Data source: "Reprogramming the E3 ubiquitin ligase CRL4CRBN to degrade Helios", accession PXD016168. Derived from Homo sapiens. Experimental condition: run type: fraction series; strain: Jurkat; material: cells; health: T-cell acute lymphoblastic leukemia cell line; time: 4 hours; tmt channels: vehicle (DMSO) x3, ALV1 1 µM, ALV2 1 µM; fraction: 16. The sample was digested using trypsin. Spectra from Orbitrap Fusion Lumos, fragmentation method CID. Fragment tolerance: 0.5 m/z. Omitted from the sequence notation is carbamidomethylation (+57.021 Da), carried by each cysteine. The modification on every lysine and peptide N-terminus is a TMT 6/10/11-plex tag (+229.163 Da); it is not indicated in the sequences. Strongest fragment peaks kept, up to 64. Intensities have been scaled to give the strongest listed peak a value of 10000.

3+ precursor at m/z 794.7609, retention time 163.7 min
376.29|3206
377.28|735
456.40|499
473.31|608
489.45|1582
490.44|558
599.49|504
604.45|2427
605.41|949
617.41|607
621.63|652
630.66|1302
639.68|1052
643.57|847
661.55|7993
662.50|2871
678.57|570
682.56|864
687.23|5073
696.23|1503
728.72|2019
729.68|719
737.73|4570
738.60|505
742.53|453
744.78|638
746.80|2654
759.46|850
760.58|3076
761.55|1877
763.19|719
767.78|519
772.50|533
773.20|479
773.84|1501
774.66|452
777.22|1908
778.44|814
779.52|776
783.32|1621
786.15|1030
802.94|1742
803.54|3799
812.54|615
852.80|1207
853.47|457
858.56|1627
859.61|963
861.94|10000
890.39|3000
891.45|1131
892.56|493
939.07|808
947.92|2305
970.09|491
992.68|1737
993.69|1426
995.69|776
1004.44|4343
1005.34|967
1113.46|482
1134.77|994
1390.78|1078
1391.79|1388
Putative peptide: EELGTVNGM[Oxidation]TITMVGDLK (prob. 99%)
Modified residues: oxidation on M9
Molecular formula: C96[13C]8H178N22[15N]2O34S2
Mass error: +0.9 ppm
Share of listed intensity explained: 70%
Protein: Multifunctional protein CAD (CAD, P27708)
Protein positions: 2065-2082
Protein's organism: Homo sapiens
Precursor neutral mass: 2381.261 Da
Residues the ladder does not order: E1-T5, N7-T10
Annotated peaks:
ion	m/z
y1	376.29
y2	489.45
y3	604.45
y4	661.55
y5	760.58
y7	992.68
y12++	763.19
y13++	812.54
b5	759.46
b6	858.56
b10++	639.68
b11	1390.78
b11++	696.23
b12++	746.80
b14++	861.94
b15++	890.39
b17++	1004.44
y4-H2O	643.57
y5-H2O	742.53
b10-H2O++	630.66
b11-H2O++	687.23
b12-H2O++	737.73
b13-H2O++	802.94
b14-H2O++	852.80
b16++ or y16++	947.92
y1 iso1	377.28
y2 iso1	490.44
y3 iso1	605.41
y4 iso1	662.50
y5 iso1	761.55
b6 iso1	859.61